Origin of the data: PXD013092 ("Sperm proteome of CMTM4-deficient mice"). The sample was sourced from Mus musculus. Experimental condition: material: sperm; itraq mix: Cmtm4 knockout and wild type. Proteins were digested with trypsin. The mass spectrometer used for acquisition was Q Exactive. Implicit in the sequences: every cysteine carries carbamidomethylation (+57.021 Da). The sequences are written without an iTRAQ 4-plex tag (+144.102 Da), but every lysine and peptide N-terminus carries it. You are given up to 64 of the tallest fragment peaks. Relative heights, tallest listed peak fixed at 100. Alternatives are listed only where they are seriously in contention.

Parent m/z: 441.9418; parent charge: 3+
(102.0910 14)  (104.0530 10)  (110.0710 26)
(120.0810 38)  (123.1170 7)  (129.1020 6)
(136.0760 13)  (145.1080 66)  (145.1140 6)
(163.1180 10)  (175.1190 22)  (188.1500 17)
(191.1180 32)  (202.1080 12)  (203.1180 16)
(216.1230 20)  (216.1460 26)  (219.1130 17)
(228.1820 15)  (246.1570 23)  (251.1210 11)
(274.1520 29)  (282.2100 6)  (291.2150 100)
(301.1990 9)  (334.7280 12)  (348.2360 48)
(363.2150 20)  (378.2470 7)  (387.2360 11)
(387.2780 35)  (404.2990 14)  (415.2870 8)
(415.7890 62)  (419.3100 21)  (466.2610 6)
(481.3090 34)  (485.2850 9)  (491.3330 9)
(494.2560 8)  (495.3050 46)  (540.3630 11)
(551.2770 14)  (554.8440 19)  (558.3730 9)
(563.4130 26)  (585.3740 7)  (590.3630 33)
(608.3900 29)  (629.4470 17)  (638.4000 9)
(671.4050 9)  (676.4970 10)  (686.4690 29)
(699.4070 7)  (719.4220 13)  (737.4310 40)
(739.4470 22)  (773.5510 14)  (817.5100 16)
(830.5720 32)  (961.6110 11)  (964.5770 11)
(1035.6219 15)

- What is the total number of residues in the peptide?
  The peptide has 8 residues.

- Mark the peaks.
  291.2150 is y1 | 145.1080 is intact tag | 415.7890 is y5 2+ | 120.0810 is imm. F | 387.2780 is y4 2+ | 481.3090 is y6 2+ | 830.5720 is y5 | 563.4130 is y2 | 216.1460 is b1 | 363.2150 is b2 | 554.8440 is y7 2+ | 188.1500 is a1 | 551.2770 is b4 | 773.5510 is y4 | 961.6110 is y6 | 540.3630 is GPLK internal | 676.4970 is y3 | 104.0530 is imm. M | 494.2560 is b3 | 282.2100 is y2 2+ | 466.2610 is a3

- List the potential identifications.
  AFMGPLKK
Estimated confidence: 99%

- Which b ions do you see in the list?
  b1, b2, b3 and b4.